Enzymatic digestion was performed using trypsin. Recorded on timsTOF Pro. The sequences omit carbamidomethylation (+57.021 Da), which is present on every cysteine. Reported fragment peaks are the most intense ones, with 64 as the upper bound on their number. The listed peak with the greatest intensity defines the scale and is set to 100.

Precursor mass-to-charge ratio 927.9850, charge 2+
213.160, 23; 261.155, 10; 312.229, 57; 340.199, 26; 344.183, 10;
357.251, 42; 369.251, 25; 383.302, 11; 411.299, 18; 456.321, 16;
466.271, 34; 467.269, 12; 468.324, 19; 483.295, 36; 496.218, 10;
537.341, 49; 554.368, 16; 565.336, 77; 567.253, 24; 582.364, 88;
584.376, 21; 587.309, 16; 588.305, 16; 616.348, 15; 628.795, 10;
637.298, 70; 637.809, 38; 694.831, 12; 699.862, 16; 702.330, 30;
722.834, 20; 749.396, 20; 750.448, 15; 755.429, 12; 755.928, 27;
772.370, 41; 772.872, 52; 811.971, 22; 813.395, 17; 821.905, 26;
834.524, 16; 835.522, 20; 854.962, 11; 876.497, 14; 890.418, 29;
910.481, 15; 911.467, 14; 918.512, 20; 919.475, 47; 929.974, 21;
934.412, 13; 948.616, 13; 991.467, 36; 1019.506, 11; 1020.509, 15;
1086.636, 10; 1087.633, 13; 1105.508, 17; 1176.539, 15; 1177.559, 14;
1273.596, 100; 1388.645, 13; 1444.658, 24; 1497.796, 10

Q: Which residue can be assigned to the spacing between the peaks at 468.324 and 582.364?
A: The spacing comes out at 114.040. That corresponds to asparagine (N), residue mass 114.043.

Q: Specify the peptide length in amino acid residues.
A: The peptide is 17 residues long.

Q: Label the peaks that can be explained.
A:
b2: 213.16
b3: 312.23
y3: 340.20
int LVVG: 369.25
a4: 383.30
b4: 411.30
b5: 468.32
a6: 554.37
b6-NH3: 565.34
b6: 582.36
y5: 616.35
y11-NH3++: 628.80
y11++: 637.30
y13++: 722.83
b8: 750.45
y14++: 772.37
y14++ 13C: 772.87
y15-NH3++: 813.40
y15++: 821.91
y7: 890.42
precursor-NH3++: 919.48
y8: 991.47
y9: 1105.51
y10: 1176.54
y11: 1273.60
y13: 1444.66

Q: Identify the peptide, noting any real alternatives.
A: VLVVGNPANTNCYILAH
Est. probability: 99%

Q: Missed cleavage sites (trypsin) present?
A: No, none.

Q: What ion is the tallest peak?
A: The peak at m/z 1273.596 is the ion y11, which here means the last 11 residues (PANTNCYILAH), charge 1+.

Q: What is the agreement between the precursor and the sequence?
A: The mass error is +5.2 ppm, as the calculated m/z is 927.9802.

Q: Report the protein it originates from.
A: Malate dehydrogenase (EDS130_LOCUS13977, A0A815WSE1, Adineta ricciae), residues 131 to 147; number of other genes with the same peptide: 9.